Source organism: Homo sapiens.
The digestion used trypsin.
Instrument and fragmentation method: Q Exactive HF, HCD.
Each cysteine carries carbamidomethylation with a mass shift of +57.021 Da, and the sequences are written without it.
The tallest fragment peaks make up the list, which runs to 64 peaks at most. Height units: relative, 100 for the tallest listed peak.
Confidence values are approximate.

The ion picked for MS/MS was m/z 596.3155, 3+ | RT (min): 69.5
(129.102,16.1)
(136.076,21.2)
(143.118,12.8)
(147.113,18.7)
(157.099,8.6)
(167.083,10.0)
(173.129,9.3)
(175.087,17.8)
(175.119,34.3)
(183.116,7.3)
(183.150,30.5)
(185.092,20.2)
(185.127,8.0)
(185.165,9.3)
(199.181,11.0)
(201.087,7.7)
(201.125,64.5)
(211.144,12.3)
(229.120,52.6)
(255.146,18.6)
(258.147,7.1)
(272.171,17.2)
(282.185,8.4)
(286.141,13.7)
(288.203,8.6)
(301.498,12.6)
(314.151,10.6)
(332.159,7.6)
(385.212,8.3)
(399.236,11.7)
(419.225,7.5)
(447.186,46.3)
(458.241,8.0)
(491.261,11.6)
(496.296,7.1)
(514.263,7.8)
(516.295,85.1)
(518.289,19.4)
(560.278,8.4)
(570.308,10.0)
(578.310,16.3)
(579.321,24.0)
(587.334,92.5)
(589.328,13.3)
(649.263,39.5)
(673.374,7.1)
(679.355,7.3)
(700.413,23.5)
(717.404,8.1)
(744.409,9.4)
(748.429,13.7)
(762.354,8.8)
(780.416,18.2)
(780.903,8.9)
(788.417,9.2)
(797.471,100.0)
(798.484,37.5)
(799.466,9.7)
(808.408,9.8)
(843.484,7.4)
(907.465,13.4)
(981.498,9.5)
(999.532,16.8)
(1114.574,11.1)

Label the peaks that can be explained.
157.099	internal-PS-CO
167.083	internal-PS-H2O
175.119	y1
183.150	internal-IP-CO
185.092	internal-PS
185.127	internal-IA
201.125	a2
211.144	internal-IP
229.120	b2
255.146	y2-NH3
272.171	y2
314.151	internal-PSF-H2O
332.159	internal-PSF
399.236	y7 2+
447.186	internal-PSFD
516.295	y4
570.308	y5-NH3
587.334	y5
649.263	internal-PSFDW[Oxidation]
700.413	y6
797.471	y7
999.532	y8
1114.574	y9

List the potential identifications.
- IDIPSFDW[Oxidation]PIAPFPR	0.85